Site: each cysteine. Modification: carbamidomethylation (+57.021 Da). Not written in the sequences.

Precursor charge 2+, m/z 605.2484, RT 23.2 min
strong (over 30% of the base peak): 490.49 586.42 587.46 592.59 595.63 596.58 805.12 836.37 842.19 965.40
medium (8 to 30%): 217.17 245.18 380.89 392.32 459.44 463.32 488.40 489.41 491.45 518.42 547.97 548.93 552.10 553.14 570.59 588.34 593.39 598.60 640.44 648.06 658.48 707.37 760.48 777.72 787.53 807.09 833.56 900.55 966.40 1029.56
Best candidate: IMEEDEACGR [0.99]
PTMs: only the fixed ones; Molecular formula: C46H76N14O20S2; Error: +1.7 ppm; Intensity explained: 32%; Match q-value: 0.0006; From protein: Junction plakoglobin (JUP, P14923); Protein positions: 42-51; Protein's organism: Homo sapiens; Neutral mass: 1208.482 Da; Stretches of unproven order: D5-E6, C8-R10
Labelled peaks:
392.32	y3
463.32	y4
707.37	y6
836.37	y7
965.40	y8
548.93	y9²⁺
245.18	b2
217.17	a2
596.58	parent-H2O²⁺
966.40	y8 iso1

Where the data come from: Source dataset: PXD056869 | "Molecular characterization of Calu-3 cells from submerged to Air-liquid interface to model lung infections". The analysed material came from Homo sapiens. Sample details: strain: Calu-3; material: lung epithelial cells. The digesting enzyme was trypsin. The measurements used LTQ Orbitrap Velos as the mass spectrometer and CID for fragmentation. The fragment scans are low resolution (about ±0.5 m/z).